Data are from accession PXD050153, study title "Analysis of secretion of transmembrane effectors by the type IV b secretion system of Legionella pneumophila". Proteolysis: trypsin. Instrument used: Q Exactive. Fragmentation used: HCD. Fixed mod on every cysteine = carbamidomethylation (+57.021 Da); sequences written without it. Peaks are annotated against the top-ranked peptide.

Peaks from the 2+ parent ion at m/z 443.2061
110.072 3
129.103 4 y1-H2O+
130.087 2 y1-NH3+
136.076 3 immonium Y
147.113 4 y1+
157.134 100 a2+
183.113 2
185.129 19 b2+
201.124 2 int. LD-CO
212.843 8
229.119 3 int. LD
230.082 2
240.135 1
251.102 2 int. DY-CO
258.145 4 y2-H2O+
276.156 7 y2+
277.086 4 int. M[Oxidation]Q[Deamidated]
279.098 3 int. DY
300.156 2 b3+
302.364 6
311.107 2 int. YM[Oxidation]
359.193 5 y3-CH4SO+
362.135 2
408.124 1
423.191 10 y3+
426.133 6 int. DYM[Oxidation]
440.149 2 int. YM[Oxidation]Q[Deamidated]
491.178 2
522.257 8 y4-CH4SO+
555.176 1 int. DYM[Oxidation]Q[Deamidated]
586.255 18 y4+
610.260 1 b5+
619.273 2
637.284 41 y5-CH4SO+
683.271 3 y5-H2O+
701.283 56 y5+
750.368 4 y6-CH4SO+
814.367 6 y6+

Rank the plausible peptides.
ALDYM[Oxidation]Q[Deamidated]K (confidence 99%)

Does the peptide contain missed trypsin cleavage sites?
None.

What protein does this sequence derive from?
Phasin family protein (JBK99_07260, A0AAN5Q3Q8), residues 87 to 93; it is shared, with other genes numbering 4.

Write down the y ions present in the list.
y1, y2, y3, y4, y5 and y6.

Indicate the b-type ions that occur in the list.
b2, b3 and b5.